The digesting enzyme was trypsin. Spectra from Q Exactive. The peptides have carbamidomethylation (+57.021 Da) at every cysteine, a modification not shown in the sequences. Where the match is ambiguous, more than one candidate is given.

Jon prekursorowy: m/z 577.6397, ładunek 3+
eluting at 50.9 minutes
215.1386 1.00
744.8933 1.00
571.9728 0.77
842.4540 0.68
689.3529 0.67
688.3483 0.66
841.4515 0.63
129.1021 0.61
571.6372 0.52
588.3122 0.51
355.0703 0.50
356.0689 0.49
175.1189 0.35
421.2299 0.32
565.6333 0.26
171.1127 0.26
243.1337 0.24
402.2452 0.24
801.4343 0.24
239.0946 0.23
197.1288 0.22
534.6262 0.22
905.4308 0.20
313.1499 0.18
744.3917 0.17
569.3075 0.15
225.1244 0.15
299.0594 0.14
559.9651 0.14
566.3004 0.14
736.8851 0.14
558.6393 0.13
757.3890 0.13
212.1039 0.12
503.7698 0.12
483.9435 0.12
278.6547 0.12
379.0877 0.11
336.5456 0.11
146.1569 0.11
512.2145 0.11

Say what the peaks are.
175.1189  y1
215.1386  a2
225.1244  b2-18
243.1337  b2
402.2452  y3
534.6262  y14^3
571.6372  precursor-18^3
571.9728  precursor-18^3+i
588.3122  y5
688.3483  y12^2
689.3529  y6
744.8933  y13^2
801.4343  y14^2
905.4308  y8

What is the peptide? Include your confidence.
1. ELLARKDSETGENIR: 99%